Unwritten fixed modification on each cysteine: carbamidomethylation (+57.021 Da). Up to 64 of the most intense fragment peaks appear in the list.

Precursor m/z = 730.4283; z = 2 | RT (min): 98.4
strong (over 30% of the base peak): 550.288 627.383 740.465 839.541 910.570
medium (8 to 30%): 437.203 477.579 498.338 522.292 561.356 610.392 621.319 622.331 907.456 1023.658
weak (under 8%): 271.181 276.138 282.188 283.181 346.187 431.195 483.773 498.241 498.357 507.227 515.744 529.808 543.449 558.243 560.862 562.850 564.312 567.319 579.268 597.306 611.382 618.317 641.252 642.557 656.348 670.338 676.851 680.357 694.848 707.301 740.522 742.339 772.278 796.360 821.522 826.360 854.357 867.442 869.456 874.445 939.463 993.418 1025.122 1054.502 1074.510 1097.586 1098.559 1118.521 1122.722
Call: (pyro)-QEVPLAVLEPIIR (very strong, 99%)
Modified residues: cyclisation to pyroglutamate on the N-terminus | Matched intensity: 55% | Cleavages seen: 8 of 12 | Measured neutral mass: 1458.842 Da | Residues whose order the peaks leave open: Q1-E2, P10-R13
Explained peaks: [(437.203, "b4"), (498.338, "y4"), (522.292, "a5"), (550.288, "b5"), (560.862, "y10(2+)"), (610.392, "y11(2+)"), (621.319, "b6"), (627.383, "y5"), (740.465, "y6"), (821.522, "y7-H2O"), (839.541, "y7"), (910.570, "y8"), (1023.658, "y9")]

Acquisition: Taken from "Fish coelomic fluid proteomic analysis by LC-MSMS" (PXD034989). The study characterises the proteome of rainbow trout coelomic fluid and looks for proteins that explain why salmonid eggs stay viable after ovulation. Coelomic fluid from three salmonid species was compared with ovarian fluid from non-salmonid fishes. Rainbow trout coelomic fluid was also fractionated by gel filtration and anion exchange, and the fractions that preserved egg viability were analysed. Protein digestion was performed with trypsin. Acquisition instrument: timsTOF Pro.